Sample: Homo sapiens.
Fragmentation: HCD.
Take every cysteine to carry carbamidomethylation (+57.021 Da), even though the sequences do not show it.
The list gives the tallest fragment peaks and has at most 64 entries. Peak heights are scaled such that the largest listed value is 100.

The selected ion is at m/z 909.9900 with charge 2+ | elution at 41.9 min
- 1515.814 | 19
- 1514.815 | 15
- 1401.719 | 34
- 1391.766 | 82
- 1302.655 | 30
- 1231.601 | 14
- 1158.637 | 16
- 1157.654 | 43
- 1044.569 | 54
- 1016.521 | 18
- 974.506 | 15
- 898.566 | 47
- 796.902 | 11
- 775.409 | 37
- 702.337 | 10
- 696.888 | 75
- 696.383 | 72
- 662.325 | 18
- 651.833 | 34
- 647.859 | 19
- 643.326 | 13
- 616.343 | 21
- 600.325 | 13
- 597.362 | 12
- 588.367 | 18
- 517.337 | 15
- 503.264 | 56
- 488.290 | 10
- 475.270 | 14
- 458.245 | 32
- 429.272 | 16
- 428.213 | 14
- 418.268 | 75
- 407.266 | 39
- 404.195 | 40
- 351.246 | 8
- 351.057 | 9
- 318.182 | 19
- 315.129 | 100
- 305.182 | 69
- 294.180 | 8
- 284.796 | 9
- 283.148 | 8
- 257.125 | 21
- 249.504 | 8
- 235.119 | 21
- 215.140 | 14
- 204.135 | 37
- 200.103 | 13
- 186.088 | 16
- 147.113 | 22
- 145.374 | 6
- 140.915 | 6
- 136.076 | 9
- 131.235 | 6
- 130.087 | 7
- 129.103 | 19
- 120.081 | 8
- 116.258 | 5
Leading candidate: AQDLPHIENGGVAVLTGK
Est. probability: 99%
Modified residues: none | Cleavages seen: 12 of 17 | Measured neutral mass: 1817.965 Da | Order not fixed by the main ion series: A1-Q2, E8-V12
Labelled peaks: 147.113 y1, 204.135 y2, 305.182 y3, 418.268 y4, 517.337 y5, 588.367 y6, 1044.569 y11, 1157.654 y12, 647.859 y13^2+, 1391.766 y14, 696.383 y14^2+, 200.103 b2, 315.129 b3, 428.213 b4, 662.325 b6, 775.409 b7, 1231.601 b12, 1302.655 b13, 651.833 b13^2+, 1401.719 b14, 1514.815 b15, 129.103 y1-H2O, 130.087 y1-NH3, 215.140 internal-LT, 235.119 internal-PH, 696.888 y14^2+ isotope, 1515.814 b15 isotope